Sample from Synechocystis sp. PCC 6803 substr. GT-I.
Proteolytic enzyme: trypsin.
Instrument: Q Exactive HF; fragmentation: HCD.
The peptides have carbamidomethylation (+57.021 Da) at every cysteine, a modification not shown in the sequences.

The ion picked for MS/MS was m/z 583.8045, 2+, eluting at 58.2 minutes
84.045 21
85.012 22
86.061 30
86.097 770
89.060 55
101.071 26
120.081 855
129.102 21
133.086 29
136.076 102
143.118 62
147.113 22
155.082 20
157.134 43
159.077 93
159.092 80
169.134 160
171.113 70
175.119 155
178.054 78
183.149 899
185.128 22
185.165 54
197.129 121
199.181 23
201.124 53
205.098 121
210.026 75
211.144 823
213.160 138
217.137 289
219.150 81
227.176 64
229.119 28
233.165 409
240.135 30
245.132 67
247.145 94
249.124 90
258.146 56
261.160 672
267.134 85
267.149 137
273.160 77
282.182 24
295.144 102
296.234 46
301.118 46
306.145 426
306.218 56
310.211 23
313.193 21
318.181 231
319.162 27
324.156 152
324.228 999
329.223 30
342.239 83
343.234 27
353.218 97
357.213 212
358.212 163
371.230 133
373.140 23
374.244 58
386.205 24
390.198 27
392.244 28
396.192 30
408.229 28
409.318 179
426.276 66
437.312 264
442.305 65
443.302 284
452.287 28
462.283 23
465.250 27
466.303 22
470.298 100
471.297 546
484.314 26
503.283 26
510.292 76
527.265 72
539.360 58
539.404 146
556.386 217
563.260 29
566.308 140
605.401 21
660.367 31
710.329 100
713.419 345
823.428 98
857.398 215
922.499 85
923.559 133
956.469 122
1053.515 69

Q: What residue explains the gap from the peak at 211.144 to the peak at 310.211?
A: The distance between the peaks is 99.067, which fits the residue mass of valine (V), 99.068.

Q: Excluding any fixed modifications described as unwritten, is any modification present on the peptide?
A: No, there is none to report.

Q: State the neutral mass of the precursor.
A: 1165.594 Da, the result of (m/z minus 1.00728) times 2.

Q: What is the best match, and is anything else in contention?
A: LPVFFCLDR [0.99]

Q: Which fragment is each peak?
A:
immonium L/I	86.097
immonium F	120.081
y1	175.119
a2	183.149
b2	211.144
b3	310.211
y3-NH3	386.205
y8(2+)	527.265
y4	563.260
y5	710.329
y6	857.398
y7	956.469
y8	1053.515

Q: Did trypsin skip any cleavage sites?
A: None present.

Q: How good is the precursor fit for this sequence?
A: Calculation gives m/z 583.8050, hence an error of -0.8 ppm.

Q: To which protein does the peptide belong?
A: 1-deoxy-D-xylulose-5-phosphate synthase (dxs, P73067), residues 412 to 420.

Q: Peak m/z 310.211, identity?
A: The peak at m/z 310.211 comes from b3, that is, the first 3 residues (LPV), charge 1+.